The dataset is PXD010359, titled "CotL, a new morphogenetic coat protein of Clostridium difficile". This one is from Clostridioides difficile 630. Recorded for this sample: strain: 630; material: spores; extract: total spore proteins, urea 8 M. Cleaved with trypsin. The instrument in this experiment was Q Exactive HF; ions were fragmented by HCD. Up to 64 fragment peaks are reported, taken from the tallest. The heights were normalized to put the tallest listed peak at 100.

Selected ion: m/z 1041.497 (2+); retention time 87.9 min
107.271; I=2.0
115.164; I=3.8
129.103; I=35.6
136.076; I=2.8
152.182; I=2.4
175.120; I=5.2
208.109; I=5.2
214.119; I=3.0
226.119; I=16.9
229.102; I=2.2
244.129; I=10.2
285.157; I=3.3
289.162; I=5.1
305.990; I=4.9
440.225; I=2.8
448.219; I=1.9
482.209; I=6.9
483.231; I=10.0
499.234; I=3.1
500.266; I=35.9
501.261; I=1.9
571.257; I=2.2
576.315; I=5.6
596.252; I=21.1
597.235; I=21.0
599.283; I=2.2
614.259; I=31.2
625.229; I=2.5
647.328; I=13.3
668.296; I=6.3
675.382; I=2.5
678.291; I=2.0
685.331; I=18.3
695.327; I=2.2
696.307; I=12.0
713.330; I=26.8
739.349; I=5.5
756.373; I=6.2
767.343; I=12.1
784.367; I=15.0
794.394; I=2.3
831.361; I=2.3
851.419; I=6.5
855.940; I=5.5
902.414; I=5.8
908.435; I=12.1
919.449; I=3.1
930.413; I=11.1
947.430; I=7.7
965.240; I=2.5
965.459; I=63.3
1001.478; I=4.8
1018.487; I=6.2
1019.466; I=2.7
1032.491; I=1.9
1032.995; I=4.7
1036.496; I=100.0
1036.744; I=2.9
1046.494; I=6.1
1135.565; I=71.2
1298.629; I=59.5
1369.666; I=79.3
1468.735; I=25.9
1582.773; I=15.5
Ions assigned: 175.120 (y_1+ +R); 289.162 (y_3+ +GG); 647.328 (y_6+ +FPN); 794.394 (y_7+ +F); 851.419 (y_8+ +G); 908.435 (y_9+ +G); 965.459 (y_10+ +G); 483.231 (y_10++); 1036.496 (y_11+ +A); 1135.565 (y_12+ +V); 1298.629 (y_13+ +Y); 1369.666 (y_14+ +A); 685.331 (y_14++); 1468.735 (y_15+ +V); 1582.773 (y_16+ +N); 855.940 (y_17++ +K); 614.259 (b_5+); 713.330 (b_6+ +V); 784.367 (b_7+ +A); 947.430 (b_8+ +Y); 1046.494 (b_9+ +V); 1019.466 (y_11-NH3+); 482.209 (b_4-H2O+); 596.252 (b_5-H2O+); 597.235 (b_5-NH3+); 696.307 (b_6-NH3+); 767.343 (b_7-NH3+); 930.413 (b_8-NH3+); 229.102 (a_2+); 756.373 (a_7+); 1032.491 (parent-H2O++); 214.119 (internal NV); 244.129 (internal DK); 285.157 (internal NVA); 448.219 (internal NVAY); 136.076 (imm Y); 1032.995 (parent-H2O++ isotope)
Candidates:
- C[+39.9949]LDKNVAYVAGGGFFPNGGR (confidence 0.70)
Neutral mass: 2080.979 Da